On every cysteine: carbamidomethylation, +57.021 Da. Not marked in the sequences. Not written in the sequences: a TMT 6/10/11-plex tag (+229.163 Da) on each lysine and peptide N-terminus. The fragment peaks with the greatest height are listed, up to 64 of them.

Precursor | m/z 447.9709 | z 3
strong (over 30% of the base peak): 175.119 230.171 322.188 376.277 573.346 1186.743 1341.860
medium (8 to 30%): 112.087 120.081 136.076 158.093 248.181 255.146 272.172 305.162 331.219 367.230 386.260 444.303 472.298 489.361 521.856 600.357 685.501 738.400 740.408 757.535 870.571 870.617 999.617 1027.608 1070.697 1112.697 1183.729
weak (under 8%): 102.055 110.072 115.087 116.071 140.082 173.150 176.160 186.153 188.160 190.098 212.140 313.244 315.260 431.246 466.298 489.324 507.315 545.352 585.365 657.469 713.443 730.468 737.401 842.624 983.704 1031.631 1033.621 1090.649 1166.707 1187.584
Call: VKAIISPR
Chance of being right: 90%
Formula: C56[13C]8H114N14[15N]2O14 | Calculated monoisotopic mass: 1340.8910 Da | Error: -0.1 ppm | Explained intensity: 25%
Fragment matches: imm R-NH3 (112.087), y1-NH3+ (158.093), y1+ (175.119), tag ion (230.171), y2-NH3+ (255.146), y2+ (272.172), b3+ (757.535), a4+ (842.624), b4+ (870.617), b5+ (983.704)

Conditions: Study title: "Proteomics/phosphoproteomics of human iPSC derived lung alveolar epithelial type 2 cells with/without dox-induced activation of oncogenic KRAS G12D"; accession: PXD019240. Species: Homo sapiens. Sample conditions: strain: iPSC line with NKX2-1 GFP and SFTPC tdTomato reporters; material: iPSC-derived alveolar epithelial type 2 cells; genotype: doxycycline-inducible KRAS G12D in AAVS1; extract: whole proteome; tmt mix: doxycycline vs vehicle. Protein cleavage by trypsin. The measurements were made on Q Exactive HF-X. The software merged each recognised isotope cluster into one peak at charge 1.